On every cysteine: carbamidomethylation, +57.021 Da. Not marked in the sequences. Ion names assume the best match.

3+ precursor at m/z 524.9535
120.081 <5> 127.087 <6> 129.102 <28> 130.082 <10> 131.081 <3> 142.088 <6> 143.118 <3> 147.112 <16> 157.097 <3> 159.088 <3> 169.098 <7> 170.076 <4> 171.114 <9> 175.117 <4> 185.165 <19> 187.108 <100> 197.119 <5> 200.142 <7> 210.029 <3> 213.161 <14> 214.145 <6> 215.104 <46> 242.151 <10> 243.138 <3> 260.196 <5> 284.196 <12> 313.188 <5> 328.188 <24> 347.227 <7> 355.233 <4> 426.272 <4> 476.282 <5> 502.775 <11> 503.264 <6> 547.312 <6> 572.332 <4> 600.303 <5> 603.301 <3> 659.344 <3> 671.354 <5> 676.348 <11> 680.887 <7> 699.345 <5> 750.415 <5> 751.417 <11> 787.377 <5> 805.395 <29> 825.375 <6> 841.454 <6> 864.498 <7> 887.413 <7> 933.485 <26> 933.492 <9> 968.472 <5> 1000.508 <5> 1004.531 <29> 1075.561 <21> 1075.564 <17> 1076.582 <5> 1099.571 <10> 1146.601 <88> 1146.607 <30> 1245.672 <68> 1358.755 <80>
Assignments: 147.112 (y(1) +K), 260.196 (y(2) +I), 347.227 (y(3) +S), 547.312 (y(5) +AE), 676.348 (y(6) +E), 805.395 (y(7) +E), 933.492 (y(8) +K), 1004.531 (y(9) +A), 502.775 (y(9)++), 1075.564 (y(10) +A), 1146.601 (y(11) +A), 1245.672 (y(12) +V), 1358.755 (y(13) +I), 215.104 (b(2) +DV), 328.188 (b(3) +I), 129.102 (y(1)-H2O), 787.377 (y(7)-H2O), 671.354 (y(13)-NH3++), 187.108 (a(2)), 143.118 (int. VA-CO), 171.114 (int. VA), 185.165 (int. VI-CO), 200.142 (int. AK), 213.161 (int. VI), 242.151 (int. VAA), 284.196 (int. IVA), 313.188 (int. VAAA), 355.233 (int. IVAA)
Interpretation: DVIVAAAKEEAESIK, confident
PTMs: none | Precursor error: -1.3 ppm | Matched intensity: 72% | Bond coverage: 12 of 14 | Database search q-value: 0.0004 | Protein's organism: Bacillus thuringiensis | Measured neutral mass: 1571.839 Da | Stretches of unproven order: D1-V2, A11-E12

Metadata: In terms of species, the sample is from Bacillus thuringiensis. Digest: trypsin. Instrument used: TripleTOF 6600.